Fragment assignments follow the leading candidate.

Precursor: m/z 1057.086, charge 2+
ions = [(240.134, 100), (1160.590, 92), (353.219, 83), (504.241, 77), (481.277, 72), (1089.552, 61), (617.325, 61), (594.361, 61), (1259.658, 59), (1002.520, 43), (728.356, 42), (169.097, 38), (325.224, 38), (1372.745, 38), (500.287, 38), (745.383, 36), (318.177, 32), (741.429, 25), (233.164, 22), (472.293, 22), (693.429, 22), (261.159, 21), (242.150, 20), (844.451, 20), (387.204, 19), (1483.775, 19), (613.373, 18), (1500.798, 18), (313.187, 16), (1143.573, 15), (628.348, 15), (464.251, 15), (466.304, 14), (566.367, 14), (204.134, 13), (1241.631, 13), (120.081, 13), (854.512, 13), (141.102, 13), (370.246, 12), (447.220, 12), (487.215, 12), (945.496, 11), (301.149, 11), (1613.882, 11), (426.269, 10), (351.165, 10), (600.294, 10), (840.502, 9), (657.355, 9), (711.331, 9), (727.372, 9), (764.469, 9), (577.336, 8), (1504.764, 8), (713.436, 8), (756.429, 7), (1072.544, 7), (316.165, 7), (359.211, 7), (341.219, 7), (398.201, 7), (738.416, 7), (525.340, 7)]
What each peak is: 204.134 = y2, 318.177 = y3, 447.220 = y4, 504.241 = y5, 617.325 = y6, 745.383 = y7, 844.451 = y8, 945.496 = y9, 1002.520 = y10, 1089.552 = y11, 1160.590 = y12, 1259.658 = y13, 1372.745 = y14, 1500.798 = y15, 1613.882 = y16, 261.159 = b2, 500.287 = b5, 613.373 = b6, 741.429 = b7, 854.512 = b8, 301.149 = y3-NH3, 487.215 = y5-NH3, 600.294 = y6-NH3, 727.372 = y7-H2O, 728.356 = y7-NH3, 1143.573 = y12-NH3, 1483.775 = y15-NH3, 233.164 = a2, 472.293 = a5, 713.436 = a7, 141.102 = internal PA-CO, 169.097 = internal PA, 240.134 = internal PAA, 242.150 = internal LQ, 313.187 = internal ALQ, 316.165 = internal FPA, 341.219 = internal QLV, 353.219 = internal PAAL, 387.204 = internal FPAA, 426.269 = internal ALQL, 481.277 = internal PAALQ, 594.361 = internal PAALQL, 120.081 = imm(F)
Top candidate: IFPAALQLVASGTVQLGENGK
P(correct): 99%
Formula: C95H157N25O29; Theoretical neutral mass: 2112.1579 Da; Backbone bonds with an ion: 16 of 20; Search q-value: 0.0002; Neutral mass: 2112.157 Da

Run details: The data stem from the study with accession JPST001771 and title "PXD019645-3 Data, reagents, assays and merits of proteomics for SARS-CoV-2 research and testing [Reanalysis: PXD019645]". Recorded for this sample: material: cells. The proteins underwent trypsin digestion. The instrument was Orbitrap Fusion Lumos.